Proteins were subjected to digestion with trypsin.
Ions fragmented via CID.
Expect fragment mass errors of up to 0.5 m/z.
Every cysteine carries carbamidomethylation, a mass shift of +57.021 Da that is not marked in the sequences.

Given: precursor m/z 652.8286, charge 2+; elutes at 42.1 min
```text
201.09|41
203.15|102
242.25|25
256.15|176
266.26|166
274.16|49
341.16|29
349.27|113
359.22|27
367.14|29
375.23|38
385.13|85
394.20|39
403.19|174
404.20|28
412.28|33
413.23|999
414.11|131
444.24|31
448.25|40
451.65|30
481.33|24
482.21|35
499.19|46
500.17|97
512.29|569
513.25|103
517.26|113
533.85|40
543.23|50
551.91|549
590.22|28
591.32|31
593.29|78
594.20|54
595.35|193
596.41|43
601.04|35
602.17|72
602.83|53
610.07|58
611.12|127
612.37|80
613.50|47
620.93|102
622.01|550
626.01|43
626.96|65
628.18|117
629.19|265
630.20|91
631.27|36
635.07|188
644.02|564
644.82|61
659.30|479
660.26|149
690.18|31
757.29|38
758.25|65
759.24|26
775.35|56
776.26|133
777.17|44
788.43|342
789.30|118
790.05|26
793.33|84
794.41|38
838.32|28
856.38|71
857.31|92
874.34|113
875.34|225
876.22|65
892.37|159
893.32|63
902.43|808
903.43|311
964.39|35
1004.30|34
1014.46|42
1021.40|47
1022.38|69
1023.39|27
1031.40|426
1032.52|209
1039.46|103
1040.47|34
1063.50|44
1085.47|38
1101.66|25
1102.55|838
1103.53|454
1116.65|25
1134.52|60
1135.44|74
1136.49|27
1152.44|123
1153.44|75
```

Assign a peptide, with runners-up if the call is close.
TTAENEFVM[Oxidation]LK[Label:13C(6)] [near certain]

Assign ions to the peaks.
* 203.15 = b2
* 256.15 = b3-H2O
* 266.26 = y2
* 274.16 = b3
* 375.23 = a4
* 385.13 = b4-H2O
* 403.19 = b4
* 404.20 = b4 isotope
* 413.23 = y3
* 414.11 = y3 isotope
* 499.19 = b5-H2O
* 500.17 = b5-NH3
* 512.29 = y4
* 513.25 = y4 isotope
* 517.26 = b5
* 551.91 = y9²⁺
* 628.18 = b6-H2O
* 629.19 = b6-NH3
* 630.20 = b6-NH3 isotope
* 644.02 = prec-H2O²⁺
* 659.30 = y5
* 660.26 = y5 isotope
* 775.35 = b7-H2O
* 776.26 = b7-NH3
* 777.17 = b7-NH3 isotope
* 788.43 = y6
* 789.30 = y6 isotope
* 793.33 = b7
* 794.41 = b7 isotope
* 874.34 = b8-H2O
* 875.34 = b8-NH3
* 876.22 = b8-NH3 isotope
* 892.37 = b8
* 893.32 = b8 isotope
* 902.43 = y7
* 903.43 = y7 isotope
* 1014.46 = y8-NH3
* 1021.40 = b9-H2O
* 1022.38 = b9-NH3
* 1023.39 = b9-NH3 isotope
* 1031.40 = y8
* 1032.52 = y8 isotope
* 1039.46 = b9
* 1040.47 = b9 isotope
* 1085.47 = y9-NH3
* 1102.55 = y9
* 1103.53 = y9 isotope
* 1134.52 = b10-H2O
* 1135.44 = b10-NH3
* 1136.49 = b10-NH3 isotope
* 1152.44 = b10
* 1153.44 = b10 isotope

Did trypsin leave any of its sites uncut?
There are none.

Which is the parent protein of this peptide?
Keratin, type II cytoskeletal 5 (Krt5, Q922U2), residues 260 to 270; it is shared, with other genes numbering 1.

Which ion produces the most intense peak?
At m/z 413.23: y3, corresponding to the last 3 residues (MLK), charge 1+.